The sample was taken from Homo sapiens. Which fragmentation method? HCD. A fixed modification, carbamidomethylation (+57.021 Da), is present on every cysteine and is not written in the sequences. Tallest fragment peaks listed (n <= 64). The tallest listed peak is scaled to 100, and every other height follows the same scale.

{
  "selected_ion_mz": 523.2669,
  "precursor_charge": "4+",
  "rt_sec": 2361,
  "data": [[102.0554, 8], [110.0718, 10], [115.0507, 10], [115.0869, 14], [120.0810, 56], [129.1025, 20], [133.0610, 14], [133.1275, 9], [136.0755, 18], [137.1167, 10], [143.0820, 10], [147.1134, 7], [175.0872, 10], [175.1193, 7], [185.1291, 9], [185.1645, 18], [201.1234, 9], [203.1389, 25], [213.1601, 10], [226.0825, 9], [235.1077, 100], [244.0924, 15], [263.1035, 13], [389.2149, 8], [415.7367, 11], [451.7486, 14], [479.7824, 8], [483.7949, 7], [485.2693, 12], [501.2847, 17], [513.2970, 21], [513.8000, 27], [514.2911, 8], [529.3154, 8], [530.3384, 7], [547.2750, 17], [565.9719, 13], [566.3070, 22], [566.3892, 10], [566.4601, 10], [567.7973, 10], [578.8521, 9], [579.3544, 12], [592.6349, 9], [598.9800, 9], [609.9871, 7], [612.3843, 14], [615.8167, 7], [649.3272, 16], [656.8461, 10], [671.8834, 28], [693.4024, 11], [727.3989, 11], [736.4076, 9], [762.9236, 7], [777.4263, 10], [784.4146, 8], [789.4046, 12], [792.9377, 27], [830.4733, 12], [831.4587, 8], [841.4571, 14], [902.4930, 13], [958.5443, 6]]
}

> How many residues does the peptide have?
Residue count: 17.

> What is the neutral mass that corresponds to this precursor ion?
By the relation M = (m/z − 1.00728) × 4, M is 2089.038 Da.

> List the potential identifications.
DFDQNQGEVVKHYKIRN, 99%

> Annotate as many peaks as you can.
235.1077	a2
120.0810	Imm-F
671.8834	y11^2+
792.9377	y13^2+
136.0755	Imm-Y
244.0924	internal-DQ
133.0610	y1
263.1035	b2
830.4733	y6
579.3544	y9^2+ iso1
693.4024	y5
415.7367	y6^2+
727.3989	y12-NH3^2+
115.0507	y1-H2O
110.0718	Imm-H
578.8521	y9^2+
784.4146	y13-NH3^2+
529.3154	y8^2+
102.0554	Imm-E
479.7824	y7^2+
530.3384	y4
609.9871	y15^3+
958.5443	y7

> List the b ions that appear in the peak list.
b2.